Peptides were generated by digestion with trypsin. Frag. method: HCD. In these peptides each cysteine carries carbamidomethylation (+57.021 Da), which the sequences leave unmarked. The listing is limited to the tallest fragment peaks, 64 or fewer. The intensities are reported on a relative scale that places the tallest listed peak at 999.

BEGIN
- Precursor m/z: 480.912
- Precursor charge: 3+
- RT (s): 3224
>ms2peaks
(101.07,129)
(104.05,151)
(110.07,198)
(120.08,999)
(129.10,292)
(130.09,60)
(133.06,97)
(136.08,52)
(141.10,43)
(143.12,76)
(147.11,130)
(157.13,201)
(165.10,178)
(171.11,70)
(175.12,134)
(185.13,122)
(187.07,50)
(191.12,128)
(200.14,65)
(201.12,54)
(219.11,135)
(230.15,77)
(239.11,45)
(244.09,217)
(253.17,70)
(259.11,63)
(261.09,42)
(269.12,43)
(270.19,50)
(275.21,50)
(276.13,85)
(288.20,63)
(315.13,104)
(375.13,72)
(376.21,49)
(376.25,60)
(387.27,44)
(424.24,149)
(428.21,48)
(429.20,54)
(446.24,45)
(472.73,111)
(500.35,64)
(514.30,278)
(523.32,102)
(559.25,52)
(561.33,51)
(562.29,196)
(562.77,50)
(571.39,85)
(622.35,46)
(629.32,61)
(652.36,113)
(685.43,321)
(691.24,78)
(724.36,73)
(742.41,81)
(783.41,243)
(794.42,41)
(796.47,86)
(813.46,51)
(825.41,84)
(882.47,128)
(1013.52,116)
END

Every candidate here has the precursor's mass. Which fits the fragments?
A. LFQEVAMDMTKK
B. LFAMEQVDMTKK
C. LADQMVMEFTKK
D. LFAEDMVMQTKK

Best fit: C
Per candidate, the matched b and y ions number 3 for A, 3 for B, 11 for C and 3 for D.

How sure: confident, 99%
Peak identities:
147.11  y1
275.21  y2
376.25  y3
523.32  y4
652.36  y5
783.41  y6
882.47  y7
1013.52  y8
185.13  b2
428.21  b4
559.25  b5
129.10  y1-H2O
130.09  y1-NH3
562.77  y9-NH3++
157.13  a2
315.13  ADQ internal
375.13  DQM internal
101.07  immonium Q
104.05  immonium M
120.08  immonium F